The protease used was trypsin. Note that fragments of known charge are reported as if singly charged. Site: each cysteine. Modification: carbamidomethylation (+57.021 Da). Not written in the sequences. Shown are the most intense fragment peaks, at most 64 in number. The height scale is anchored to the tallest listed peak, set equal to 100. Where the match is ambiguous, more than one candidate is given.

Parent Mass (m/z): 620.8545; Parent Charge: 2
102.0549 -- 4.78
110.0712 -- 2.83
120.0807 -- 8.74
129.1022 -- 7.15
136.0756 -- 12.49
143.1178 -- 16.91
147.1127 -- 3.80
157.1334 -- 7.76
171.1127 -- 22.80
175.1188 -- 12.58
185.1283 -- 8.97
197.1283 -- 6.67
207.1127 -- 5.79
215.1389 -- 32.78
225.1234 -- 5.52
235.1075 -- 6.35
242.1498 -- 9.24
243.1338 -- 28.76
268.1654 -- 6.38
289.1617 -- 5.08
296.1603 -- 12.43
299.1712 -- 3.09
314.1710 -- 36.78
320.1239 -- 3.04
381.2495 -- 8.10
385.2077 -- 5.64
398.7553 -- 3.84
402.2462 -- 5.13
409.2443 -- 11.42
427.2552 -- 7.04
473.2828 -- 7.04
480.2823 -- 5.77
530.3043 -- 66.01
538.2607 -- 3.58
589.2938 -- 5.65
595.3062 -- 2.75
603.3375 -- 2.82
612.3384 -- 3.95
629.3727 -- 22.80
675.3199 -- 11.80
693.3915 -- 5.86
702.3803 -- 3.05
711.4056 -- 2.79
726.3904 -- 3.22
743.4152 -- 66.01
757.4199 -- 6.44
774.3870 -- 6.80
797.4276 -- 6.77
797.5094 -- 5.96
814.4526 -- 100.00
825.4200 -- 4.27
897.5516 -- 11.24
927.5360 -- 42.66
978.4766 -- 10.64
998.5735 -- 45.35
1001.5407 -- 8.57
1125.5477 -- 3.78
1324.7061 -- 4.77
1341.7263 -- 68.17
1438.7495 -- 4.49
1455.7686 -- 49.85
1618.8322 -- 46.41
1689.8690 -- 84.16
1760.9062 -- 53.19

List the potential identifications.
ELALANVGAINR
Conf.: very strong

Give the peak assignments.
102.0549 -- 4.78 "a1"
110.0712 -- 2.83 "unknown"
120.0807 -- 8.74 "unknown"
129.1022 -- 7.15 "unknown"
136.0756 -- 12.49 "unknown"
143.1178 -- 16.91 "unknown"
147.1127 -- 3.80 "unknown"
157.1334 -- 7.76 "int(LA-CO)"
171.1127 -- 22.80 "unknown"
175.1188 -- 12.58 "y1"
185.1283 -- 8.97 "int(LA)"
197.1283 -- 6.67 "unknown"
207.1127 -- 5.79 "unknown"
215.1389 -- 32.78 "a2"
225.1234 -- 5.52 "b2-H2O"
235.1075 -- 6.35 "unknown"
242.1498 -- 9.24 "int(GAI)"
243.1338 -- 28.76 "b2"
268.1654 -- 6.38 "unknown"
289.1617 -- 5.08 "y2"
296.1603 -- 12.43 "b3-H2O"
299.1712 -- 3.09 "int(LAN)"
314.1710 -- 36.78 "b3"
320.1239 -- 3.04 "unknown"
381.2495 -- 8.10 "unknown"
385.2077 -- 5.64 "unknown"
398.7553 -- 3.84 "unknown"
402.2462 -- 5.13 "y3"
409.2443 -- 11.42 "b4-H2O"
427.2552 -- 7.04 "b4"
473.2828 -- 7.04 "y4"
480.2823 -- 5.77 "b5-H2O"
530.3043 -- 66.01 "y5"
538.2607 -- 3.58 "unknown"
589.2938 -- 5.65 "unknown"
595.3062 -- 2.75 "b6-NH3"
603.3375 -- 2.82 "unknown"
612.3384 -- 3.95 "b6"
629.3727 -- 22.80 "y6"
675.3199 -- 11.80 "unknown"
693.3915 -- 5.86 "b7-H2O"
702.3803 -- 3.05 "unknown"
711.4056 -- 2.79 "b7"
726.3904 -- 3.22 "y7-NH3"
743.4152 -- 66.01 "y7"
757.4199 -- 6.44 "unknown"
774.3870 -- 6.80 "unknown"
797.4276 -- 6.77 "y8-NH3"
797.5094 -- 5.96 "unknown"
814.4526 -- 100.00 "y8"
825.4200 -- 4.27 "unknown"
897.5516 -- 11.24 "unknown"
927.5360 -- 42.66 "y9"
978.4766 -- 10.64 "unknown"
998.5735 -- 45.35 "y10"
1001.5407 -- 8.57 "unknown"
1125.5477 -- 3.78 "unknown"
1324.7061 -- 4.77 "unknown"
1341.7263 -- 68.17 "unknown"
1438.7495 -- 4.49 "unknown"
1455.7686 -- 49.85 "unknown"
1618.8322 -- 46.41 "unknown"
1689.8690 -- 84.16 "unknown"
1760.9062 -- 53.19 "unknown"